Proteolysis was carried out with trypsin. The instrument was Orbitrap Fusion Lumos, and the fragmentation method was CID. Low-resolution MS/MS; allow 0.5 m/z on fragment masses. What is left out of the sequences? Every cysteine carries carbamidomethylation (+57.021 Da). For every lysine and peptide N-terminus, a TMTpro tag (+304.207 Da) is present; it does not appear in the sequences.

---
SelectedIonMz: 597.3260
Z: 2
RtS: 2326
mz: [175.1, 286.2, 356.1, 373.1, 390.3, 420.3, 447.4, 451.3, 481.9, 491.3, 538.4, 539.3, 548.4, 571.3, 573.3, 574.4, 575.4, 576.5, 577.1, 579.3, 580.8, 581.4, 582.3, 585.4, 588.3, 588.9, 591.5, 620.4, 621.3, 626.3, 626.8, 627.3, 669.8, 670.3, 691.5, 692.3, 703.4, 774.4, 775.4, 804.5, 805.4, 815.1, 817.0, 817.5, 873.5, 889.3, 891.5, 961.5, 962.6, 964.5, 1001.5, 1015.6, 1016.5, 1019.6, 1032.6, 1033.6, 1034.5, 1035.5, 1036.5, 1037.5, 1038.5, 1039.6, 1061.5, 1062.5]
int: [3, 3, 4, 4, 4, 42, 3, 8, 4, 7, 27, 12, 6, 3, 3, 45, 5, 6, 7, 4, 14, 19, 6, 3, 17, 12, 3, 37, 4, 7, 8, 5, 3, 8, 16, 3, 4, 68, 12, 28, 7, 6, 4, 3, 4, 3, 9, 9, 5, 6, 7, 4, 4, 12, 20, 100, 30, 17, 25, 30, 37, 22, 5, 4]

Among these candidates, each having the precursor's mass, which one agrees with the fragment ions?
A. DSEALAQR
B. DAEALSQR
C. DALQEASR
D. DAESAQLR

B; DAEALSQR. Compare the matched b and y ions: 5 for A, 12 for B, 6 for C and 8 for D.

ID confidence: 99%
Annotation:
| m/z | ion |
|---|---|
| 175.1 | y1 |
| 390.3 | y3 |
| 574.4 | y5 |
| 703.4 | y6 |
| 774.4 | y7 |
| 420.3 | b1 |
| 491.3 | b2 |
| 620.4 | b3 |
| 691.5 | b4 |
| 804.5 | b5 |
| 891.5 | b6 |
| 1019.6 | b7 |
| 286.2 | y2-NH3 |
| 873.5 | b6-H2O |
| 1001.5 | b7-H2O |
| 588.3 | prec-H2O++ |
| 575.4 | y5 iso1 |
| 621.3 | b3 iso1 |
| 692.3 | b4 iso1 |
| 775.4 | y7 iso1 |
| 805.4 | b5 iso1 |